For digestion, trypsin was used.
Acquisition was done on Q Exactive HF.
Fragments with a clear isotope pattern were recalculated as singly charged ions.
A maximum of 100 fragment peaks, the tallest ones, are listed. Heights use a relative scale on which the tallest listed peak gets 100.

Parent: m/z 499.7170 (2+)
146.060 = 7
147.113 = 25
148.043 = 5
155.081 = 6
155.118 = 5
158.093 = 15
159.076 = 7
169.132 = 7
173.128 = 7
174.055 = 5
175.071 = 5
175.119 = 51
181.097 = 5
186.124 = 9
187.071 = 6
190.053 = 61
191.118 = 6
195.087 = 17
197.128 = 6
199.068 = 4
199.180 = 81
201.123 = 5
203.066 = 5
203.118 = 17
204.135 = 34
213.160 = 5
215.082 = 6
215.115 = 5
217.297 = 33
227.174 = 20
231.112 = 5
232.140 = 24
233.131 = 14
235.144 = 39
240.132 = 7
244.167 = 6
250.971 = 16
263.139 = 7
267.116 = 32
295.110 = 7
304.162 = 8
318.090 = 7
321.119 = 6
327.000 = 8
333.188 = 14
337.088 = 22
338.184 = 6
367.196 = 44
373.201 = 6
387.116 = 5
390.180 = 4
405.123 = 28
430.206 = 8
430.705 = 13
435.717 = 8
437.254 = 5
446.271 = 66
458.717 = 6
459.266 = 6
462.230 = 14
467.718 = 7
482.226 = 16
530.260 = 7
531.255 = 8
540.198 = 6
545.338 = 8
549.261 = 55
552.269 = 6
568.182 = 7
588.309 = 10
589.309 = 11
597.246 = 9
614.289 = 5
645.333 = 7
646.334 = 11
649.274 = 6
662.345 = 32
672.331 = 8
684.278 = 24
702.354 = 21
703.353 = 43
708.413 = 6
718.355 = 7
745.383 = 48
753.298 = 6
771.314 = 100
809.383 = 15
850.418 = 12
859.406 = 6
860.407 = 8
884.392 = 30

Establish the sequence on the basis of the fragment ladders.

The precursor, m/z 499.7170 with charge state 2+, has neutral mass 997.419 Da.

y ions, from the C-terminus, starting at water plus a proton (19.018):
y1 175.119: +156.101 = R
y2 232.140: +57.021 = G
y4 462.230: +230.090 = a gap (could be E + T, or M + V, in either order)
y5 549.261: +87.031 = S
y6 662.345: +113.084 = L/I
y7 809.383: +147.038 = M(+15.99)
From the final y ion to the whole peptide (MH+): 189.04 = M(+15.99) with the terminal +42.01

b-ion series, N-terminus onward, starting at 1.007 (a proton):
b1 190.053: +189.046 = M(+15.99) with the terminal +42.01
b2 337.088: +147.035 = M(+15.99)

Combined: (+42.01)-M(+15.99)M(+15.99)LS[230.090]GR. These steps give only the mass of each gap. Leu and Ile weigh the same, so both are written L.

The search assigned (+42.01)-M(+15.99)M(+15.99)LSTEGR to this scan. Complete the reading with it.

Gap 230.090 -> TE (230.090)
Whole peptide: calculated 997.421 Da, measured 997.419.

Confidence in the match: firm
Fragment assignments:
190.053	b1
549.261	y5
175.119	y1
745.383	y7-64
662.345	y6
232.140	y2
337.088	b2
809.383	y7
158.093	y1-17
462.230	y4
531.255	y5-18
467.718	parent-64^2
215.115	y2-17